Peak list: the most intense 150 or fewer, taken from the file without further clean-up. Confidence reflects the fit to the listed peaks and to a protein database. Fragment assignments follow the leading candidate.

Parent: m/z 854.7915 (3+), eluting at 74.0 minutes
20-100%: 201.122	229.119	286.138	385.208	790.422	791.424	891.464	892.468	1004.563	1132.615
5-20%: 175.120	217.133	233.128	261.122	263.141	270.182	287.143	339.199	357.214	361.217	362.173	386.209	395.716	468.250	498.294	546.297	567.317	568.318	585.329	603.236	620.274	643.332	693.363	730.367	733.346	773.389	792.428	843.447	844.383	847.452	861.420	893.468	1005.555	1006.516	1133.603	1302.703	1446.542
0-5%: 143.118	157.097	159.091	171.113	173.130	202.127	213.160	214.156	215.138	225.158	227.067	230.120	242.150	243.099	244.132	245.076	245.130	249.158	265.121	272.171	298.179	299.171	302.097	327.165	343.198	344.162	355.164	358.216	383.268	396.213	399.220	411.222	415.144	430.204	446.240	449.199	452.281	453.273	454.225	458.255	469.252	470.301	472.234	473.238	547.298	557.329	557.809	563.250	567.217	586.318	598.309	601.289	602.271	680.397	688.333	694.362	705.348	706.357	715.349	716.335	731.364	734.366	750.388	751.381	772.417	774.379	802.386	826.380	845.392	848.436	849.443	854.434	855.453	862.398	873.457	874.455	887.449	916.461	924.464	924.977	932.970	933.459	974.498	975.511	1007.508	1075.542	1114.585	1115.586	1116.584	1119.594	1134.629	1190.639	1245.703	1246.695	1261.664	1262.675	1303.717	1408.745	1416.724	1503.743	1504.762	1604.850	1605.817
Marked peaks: 175.120 [y1 +R] | 361.217 [y3 +SV] | 546.297 [y5 +GQ] | 693.363 [y6 +F] | 790.422 [y7 +P] | 395.716 [y7++] | 891.464 [y8 +T] | 446.240 [y8++] | 1004.563 [y9 +I] | 1132.615 [y10 +Q] | 1245.703 [y11 +L] | 1302.703 [y12 +G] | 1604.850 [y15 +TSN] | 932.970 [y17++ +PY] | 229.119 [b2 +DI] | 286.138 [b3 +G] | 385.208 [b4 +V] | 498.294 [b5 +I] | 585.329 [b6 +S] | 772.417 [y7-H2O] | 773.389 [y7-NH3] | 873.457 [y8-H2O] | 874.455 [y8-NH3] | 1114.585 [y10-H2O] | 1115.586 [y10-NH3] | 557.809 [y10-H2O++] | 924.464 [y17-NH3++] | 567.317 [b6-H2O] | 680.397 [b7-H2O] | 201.122 [a2] | 357.214 [a4] | 470.301 [a5] | 557.329 [a6] | 143.118 [int. IG-CO] | 157.097 [int. GV] | 171.113 [int. IG] | 213.160 [int. VI] | 214.156 [int. LQ-CO] | 215.138 [int. IT] | 217.133 [int. PF-CO] | 233.128 [int. PY-CO] | 242.150 [int. LQ] | 245.130 [int. PF] | 261.122 [int. PY] | 265.121 [int. YT] | 270.182 [int. IGV] | 298.179 [int. SLP] | 299.171 [int. GLQ] | 343.198 [int. QIT] | 344.162 [int. PYT-H2O] | 362.173 [int. PYT] | 383.268 [int. IGVI] | 563.250 [int. PYTSN] | 202.127 [a2 M+1] | 230.120 [b2 M+1] | 287.143 [b3 M+1] | 358.216 [a4 M+1] | 386.209 [b4 M+1] | 547.298 [y5 M+1] | 568.318 [b6-H2O M+1] | 694.362 [y6 M+1] | 791.424 [y7 M+1] | 792.428 [y7 M+2] | 892.468 [y8 M+1] | 893.468 [y8 M+2] | 1116.584 [y10-NH3 M+1] | 1303.717 [y12 M+1]
First choice: DIGVISLPYTSNGLQITPFGQSVR (prob. 99%)
Formula: C115H184N30O36
Monoisotopic mass: 2561.3490 Da
Mass error: +1.4 ppm
Intensity explained: 66%
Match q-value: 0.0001
Species: Homo sapiens
Neutral mass: 2561.353 Da

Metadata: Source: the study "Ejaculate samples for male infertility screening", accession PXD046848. Species: Homo sapiens. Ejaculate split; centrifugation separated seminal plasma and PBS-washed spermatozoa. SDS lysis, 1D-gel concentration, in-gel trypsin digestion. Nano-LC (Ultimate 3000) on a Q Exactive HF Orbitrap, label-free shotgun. Sample details: material: seminal plasma; clinical group: healthy normozoospermic fertile. Protease used: trypsin. The instrument in this experiment was Q Exactive HF.